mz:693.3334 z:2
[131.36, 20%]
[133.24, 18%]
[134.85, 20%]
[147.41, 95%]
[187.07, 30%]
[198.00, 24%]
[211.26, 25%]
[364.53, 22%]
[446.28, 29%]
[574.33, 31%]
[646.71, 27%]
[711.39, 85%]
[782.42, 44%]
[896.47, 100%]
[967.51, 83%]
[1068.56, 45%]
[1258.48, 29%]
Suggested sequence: GEMTANAHQSALR, probability 99%
Modified residues: none; Elemental formula: C55H92N20O20S; Error: +0.4 ppm; Share of listed intensity explained: 61%; Cleavages seen: 8 of 12; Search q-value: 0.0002; Protein: Peroxisomal membrane protein PEX14 (LOC113498995, A0A7E5W396); Protein's organism: Trichoplusia ni; Residues whose order the peaks leave open: G1-E2, S10-R13
Assigned peaks:
[131.36, 20%] = ?
[133.24, 18%] = ?
[134.85, 20%] = ?
[147.41, 95%] = ?
[187.07, 30%] = b2
[198.00, 24%] = ?
[211.26, 25%] = ?
[364.53, 22%] = ?
[446.28, 29%] = y4
[574.33, 31%] = y5
[646.71, 27%] = ?
[711.39, 85%] = y6
[782.42, 44%] = y7
[896.47, 100%] = y8
[967.51, 83%] = y9
[1068.56, 45%] = y10
[1258.48, 29%] = ?

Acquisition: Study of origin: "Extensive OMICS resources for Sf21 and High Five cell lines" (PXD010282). Organisms in this study: Spodoptera frugiperda and Trichoplusia ni. Sample conditions: strain: High Five; material: cells; extract: tryptic peptides, high pH reversed-phase prefractionated; method: MaxQuant Andromeda peak list, HCD FTMS. Cleaved with trypsin. Where isotope peaks gave a fragment's charge, it was converted to its singly charged m/z.